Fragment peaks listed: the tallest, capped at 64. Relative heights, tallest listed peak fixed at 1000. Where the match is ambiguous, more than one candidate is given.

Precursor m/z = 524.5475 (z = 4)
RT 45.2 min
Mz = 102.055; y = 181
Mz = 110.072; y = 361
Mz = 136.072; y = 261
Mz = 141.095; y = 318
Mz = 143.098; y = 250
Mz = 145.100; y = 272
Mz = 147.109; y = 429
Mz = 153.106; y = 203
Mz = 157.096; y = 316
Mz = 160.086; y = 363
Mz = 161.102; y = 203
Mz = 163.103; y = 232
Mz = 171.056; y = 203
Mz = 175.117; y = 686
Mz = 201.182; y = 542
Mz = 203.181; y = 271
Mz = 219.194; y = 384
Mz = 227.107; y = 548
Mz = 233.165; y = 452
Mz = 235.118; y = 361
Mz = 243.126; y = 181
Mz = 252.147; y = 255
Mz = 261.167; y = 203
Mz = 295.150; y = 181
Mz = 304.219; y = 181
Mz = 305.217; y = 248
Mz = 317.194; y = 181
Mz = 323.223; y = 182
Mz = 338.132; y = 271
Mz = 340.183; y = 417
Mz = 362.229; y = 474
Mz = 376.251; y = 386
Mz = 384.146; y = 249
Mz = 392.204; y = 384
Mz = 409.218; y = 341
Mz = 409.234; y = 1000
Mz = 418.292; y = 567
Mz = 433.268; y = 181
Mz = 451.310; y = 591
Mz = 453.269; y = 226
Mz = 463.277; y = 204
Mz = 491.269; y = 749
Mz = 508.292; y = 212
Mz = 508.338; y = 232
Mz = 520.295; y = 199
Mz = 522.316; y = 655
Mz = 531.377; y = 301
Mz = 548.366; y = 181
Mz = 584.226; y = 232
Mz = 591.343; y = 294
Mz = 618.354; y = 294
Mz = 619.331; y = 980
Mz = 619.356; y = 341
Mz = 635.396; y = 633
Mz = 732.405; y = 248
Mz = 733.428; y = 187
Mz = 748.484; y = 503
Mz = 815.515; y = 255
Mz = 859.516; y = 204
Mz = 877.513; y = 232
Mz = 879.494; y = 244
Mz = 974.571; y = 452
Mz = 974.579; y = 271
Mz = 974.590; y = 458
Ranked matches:
  [iTRAQ8plex]-GEQLFLEPELIIPHR | firm
Modified residues: an iTRAQ 8-plex tag on the N-terminus
Matched intensity: 46%
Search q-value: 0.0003
Source protein: Sphingomyelin phosphodiesterase 4 (Smpd4, Q6ZPR5)
Neutral mass: 2094.161 Da
Residues the ladder does not order: L6-E7, P13-H14
Labelled peaks: 102.06 immonium E, 110.07 immonium H, 175.12 y1, 235.12 int. PH, 295.15 y2-17, 340.18 int. LEP, 362.23 b1, 392.20 y3-17, 409.23 y3, 453.27 int. PELI, 463.28 a2, 491.27 b2, 520.30 prec-17(4+), 522.32 y4, 591.34 a3, 619.33 b3, 635.40 y5, 732.41 b4, 748.48 y6, 859.52 y7-18, 877.51 y7, 879.49 b5, 974.57 b6-18, 974.58 y8

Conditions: Taxonomy: Mus musculus. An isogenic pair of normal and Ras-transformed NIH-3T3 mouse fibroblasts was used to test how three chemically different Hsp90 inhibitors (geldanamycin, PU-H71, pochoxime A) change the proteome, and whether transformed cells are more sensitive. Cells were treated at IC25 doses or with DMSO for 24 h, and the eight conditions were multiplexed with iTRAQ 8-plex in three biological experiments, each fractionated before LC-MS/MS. Sample details: material: cultured fibroblast cells; time: 24 h treatment; medium: DMEM with 10% fetal bovine serum; mixed in run: normal NIH-3T3 and Ras-transformed NIH-3T3 cells treated with vehicle (DMSO), geldanamycin, PU-H71 or pochoxime A. The proteins were cleaved with trypsin. MS/MS acquired on TripleTOF 5600.